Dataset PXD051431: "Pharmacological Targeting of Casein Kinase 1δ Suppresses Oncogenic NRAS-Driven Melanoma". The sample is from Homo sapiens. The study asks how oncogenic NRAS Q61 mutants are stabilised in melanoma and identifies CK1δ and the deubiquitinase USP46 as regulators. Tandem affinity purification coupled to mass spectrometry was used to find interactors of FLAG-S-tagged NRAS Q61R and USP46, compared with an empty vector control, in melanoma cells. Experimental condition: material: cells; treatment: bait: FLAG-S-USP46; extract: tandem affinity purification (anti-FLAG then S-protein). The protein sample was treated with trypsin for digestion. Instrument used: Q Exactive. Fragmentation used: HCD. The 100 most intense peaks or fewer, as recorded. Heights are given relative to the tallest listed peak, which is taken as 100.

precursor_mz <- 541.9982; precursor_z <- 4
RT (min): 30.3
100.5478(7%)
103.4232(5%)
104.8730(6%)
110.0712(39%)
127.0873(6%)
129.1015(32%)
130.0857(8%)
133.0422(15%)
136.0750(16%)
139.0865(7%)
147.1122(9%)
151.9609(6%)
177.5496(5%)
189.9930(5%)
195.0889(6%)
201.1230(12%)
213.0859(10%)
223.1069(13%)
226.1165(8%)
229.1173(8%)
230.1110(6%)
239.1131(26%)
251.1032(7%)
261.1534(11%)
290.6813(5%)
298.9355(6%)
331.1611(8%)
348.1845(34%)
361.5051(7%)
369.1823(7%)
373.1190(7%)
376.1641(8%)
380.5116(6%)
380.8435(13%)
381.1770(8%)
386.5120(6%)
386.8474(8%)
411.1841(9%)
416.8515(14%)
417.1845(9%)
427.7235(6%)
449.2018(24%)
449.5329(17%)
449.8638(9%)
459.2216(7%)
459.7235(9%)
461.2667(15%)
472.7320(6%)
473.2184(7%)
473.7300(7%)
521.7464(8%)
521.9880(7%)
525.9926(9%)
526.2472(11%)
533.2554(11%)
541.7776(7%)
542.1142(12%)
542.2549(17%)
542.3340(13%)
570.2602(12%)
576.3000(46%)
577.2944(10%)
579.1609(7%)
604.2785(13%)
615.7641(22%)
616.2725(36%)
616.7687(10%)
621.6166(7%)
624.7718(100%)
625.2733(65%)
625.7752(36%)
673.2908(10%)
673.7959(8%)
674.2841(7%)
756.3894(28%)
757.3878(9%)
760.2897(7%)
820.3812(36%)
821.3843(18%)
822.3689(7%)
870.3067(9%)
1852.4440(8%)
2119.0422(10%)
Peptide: HTHIDKPDC(cam)SGPPM(ox)DISNK (prob. 99%)
Mods: carbamidomethylation on C9 and oxidation on M14
Monoisotopic mass: 2163.9677 Da
Precursor error: -1.9 ppm
Intensity explained: 64%
Backbone bonds with an ion: 11 of 18
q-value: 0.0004
Source protein: Transmembrane 9 superfamily member 2 (TM9SF2, Q99805)
Protein positions: 242-260
Protein's organism: Homo sapiens
Measured neutral mass: 2163.964 Da
Explained peaks: 147.1122 y1, 261.1534 y2, 348.1845 y3, 461.2667 y4, 576.3000 y5, 820.3812 y7, 459.2216 y8++, 239.1131 b2, 376.1641 b3, 604.2785 b5, 472.7320 b8++, 624.7718 b11++, 416.8515 b11+++, 673.2908 b12++, 449.2018 b12+++, 129.1015 y1-H2O, 130.0857 y1-NH3, 331.1611 y3-NH3, 756.3894 y7-CH4SO, 615.7641 b11-H2O++, 201.1230 internal IS, 213.0859 internal PD, 229.1173 internal ID, 373.1190 internal PDC(cam), 570.2602 internal PPM(ox)DI, 110.0712 imm. H, 133.0422 imm. C(cam), 417.1845 b11+++ 13C, 449.5329 b12+++ 13C, 449.8638 b12+++ 13C2, 625.2733 b11++ 13C, 625.7752 b11++ 13C2, 673.7959 b12++ 13C, 757.3878 y7-CH4SO 13C, 821.3843 y7 13C